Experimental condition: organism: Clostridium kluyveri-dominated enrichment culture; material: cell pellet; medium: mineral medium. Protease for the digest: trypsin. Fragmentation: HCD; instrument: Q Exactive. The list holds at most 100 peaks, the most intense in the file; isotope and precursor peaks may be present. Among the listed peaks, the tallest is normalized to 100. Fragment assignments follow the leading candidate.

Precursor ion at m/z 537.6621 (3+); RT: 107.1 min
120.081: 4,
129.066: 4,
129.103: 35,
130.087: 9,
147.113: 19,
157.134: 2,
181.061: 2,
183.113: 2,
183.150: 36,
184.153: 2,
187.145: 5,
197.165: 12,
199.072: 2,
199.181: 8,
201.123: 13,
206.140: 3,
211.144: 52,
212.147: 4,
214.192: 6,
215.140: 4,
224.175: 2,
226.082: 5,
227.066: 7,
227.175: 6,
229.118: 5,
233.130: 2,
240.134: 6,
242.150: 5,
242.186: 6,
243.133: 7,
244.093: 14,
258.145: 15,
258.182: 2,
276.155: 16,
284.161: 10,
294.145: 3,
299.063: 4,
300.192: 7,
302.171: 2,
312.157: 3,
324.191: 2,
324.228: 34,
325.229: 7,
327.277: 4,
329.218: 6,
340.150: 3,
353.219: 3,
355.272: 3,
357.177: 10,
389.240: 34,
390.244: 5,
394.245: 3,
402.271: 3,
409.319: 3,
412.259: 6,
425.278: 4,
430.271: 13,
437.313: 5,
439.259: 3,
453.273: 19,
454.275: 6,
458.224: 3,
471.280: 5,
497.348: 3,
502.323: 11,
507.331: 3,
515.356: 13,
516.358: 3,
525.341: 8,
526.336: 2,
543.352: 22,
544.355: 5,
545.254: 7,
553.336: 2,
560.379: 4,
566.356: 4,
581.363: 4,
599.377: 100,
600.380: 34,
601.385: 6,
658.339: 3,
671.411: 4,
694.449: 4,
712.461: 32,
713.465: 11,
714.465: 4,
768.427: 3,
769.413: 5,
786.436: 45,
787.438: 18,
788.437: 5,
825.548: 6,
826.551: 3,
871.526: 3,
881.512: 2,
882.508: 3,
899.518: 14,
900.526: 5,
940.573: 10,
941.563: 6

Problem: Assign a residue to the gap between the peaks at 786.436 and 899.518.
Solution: The residue mass of leucine or isoleucine (L/I) is 113.084, which matches the gap of 113.082.

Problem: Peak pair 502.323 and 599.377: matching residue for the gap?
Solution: The match is proline (P): gap 97.054, residue mass 97.053.

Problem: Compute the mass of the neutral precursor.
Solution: The m/z less the proton mass (1.00728), all multiplied by 3, is 1609.964 Da.

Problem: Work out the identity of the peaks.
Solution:
m/z 129.103: y1-H2O
m/z 130.087: y1-NH3
m/z 147.113: y1
m/z 183.113: int IS-H2O
m/z 183.150: int LP-CO
m/z 184.153: int LP-CO iso1
m/z 187.145: int TI-CO
m/z 199.181: int IL-CO
m/z 201.123: int IS
m/z 211.144: int LP
m/z 212.147: int LP iso1
m/z 214.192: a2
m/z 215.140: int TI
m/z 224.175: b2-H2O
m/z 227.175: int IL
m/z 229.118: int DI
m/z 242.150: int IQ
m/z 242.186: b2
m/z 243.133: int LE
m/z 244.093: int QD
m/z 258.145: y2-H2O
m/z 276.155: y2
m/z 284.161: int IST-H2O
m/z 300.192: y5^2
m/z 302.171: int IST
m/z 324.228: int ILP
m/z 325.229: int ILP iso1
m/z 329.218: b3
m/z 357.177: int IQD
m/z 389.240: y3
m/z 390.244: y3 iso1
m/z 402.271: a4
m/z 412.259: b4-H2O
m/z 430.271: b4
m/z 437.313: int ILPL
m/z 453.273: int PLLE
m/z 454.275: int PLLE iso1
m/z 458.224: int TIQD
m/z 502.323: y4
m/z 515.356: a5
m/z 516.358: a5 iso1
m/z 525.341: b5-H2O
m/z 543.352: b5
m/z 544.355: b5 iso1
m/z 581.363: y5-H2O
m/z 599.377: y5
m/z 600.380: y5 iso1
m/z 601.385: y5 iso2
m/z 671.411: b6
m/z 694.449: y6-H2O
m/z 712.461: y6
m/z 713.465: y6 iso1
m/z 714.465: y6 iso2
m/z 768.427: b7-H2O
m/z 769.413: b7-NH3
m/z 786.436: b7
m/z 787.438: b7 iso1
m/z 788.437: b7 iso2
m/z 825.548: y7
m/z 826.551: y7 iso1
m/z 871.526: a8
m/z 881.512: b8-H2O
m/z 899.518: b8
m/z 900.526: b8 iso1
m/z 940.573: y8

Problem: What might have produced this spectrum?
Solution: KISTIQDILPLLEK (confident, 99%)

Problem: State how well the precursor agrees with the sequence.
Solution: The m/z should be 537.6624 in theory, so the error is -0.6 ppm.

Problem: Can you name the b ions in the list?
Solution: b2, b3, b4, b5, b6, b7 and b8.

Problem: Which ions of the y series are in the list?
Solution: y1, y2, y3, y4, y5, y6, y7 and y8.